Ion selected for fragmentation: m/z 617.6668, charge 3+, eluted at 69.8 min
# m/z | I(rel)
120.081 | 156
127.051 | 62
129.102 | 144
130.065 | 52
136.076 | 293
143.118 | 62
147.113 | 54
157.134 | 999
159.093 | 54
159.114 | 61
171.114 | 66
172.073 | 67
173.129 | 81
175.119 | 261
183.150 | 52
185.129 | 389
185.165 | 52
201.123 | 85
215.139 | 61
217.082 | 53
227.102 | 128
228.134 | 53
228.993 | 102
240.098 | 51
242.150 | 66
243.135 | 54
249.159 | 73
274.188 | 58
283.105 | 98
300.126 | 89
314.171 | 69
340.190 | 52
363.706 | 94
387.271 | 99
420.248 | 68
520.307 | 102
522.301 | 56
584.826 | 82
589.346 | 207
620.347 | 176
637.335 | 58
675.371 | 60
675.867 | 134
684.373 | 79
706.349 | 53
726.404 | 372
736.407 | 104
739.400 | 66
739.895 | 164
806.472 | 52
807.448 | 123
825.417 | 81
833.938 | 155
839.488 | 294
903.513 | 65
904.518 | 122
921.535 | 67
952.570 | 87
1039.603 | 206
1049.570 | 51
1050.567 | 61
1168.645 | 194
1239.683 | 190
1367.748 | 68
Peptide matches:
1. ALGNQQAESILHW[+15.9949]LVR, probability 0.90
PTMs: oxidation on W13
Molecular formula: C82H131N25O24
Share of listed intensity explained: 67%
Precursor neutral mass: 1849.979 Da
Stretches of unproven order: A1-L2, N4-Q5
Annotated peaks:
  143.118 internal LG-CO
  157.134 a2
  159.093 imm(W)
  171.114 internal LG
  172.073 internal GN
  173.129 internal SI-CO
  175.119 y1
  185.129 b2
  201.123 internal SI
  217.082 internal ES
  242.150 b3
  274.188 y2
  363.706 y5++
  387.271 y3
  420.248 y6++
  520.307 y8++
  584.826 y9++
  589.346 y4
  620.347 y10++
  675.371 y11-H2O++
  675.867 y11-NH3++
  684.373 y11++
  726.404 y5
  739.400 y12-H2O++
  739.895 y12-NH3++
  825.417 y14-NH3++
  833.938 y14++
  839.488 y6
  952.570 y7
  1039.603 y8
  1168.645 y9
  1239.683 y10
  1367.748 y11

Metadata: Recorded for this sample: organism: Metallosphaera javensis and Candidatus Micrarchaeota ARM-1; material: whole cells; treatment: co-culture with symbiont ARM-1. Digest: trypsin. These are HCD spectra acquired on Orbitrap Exploris 480.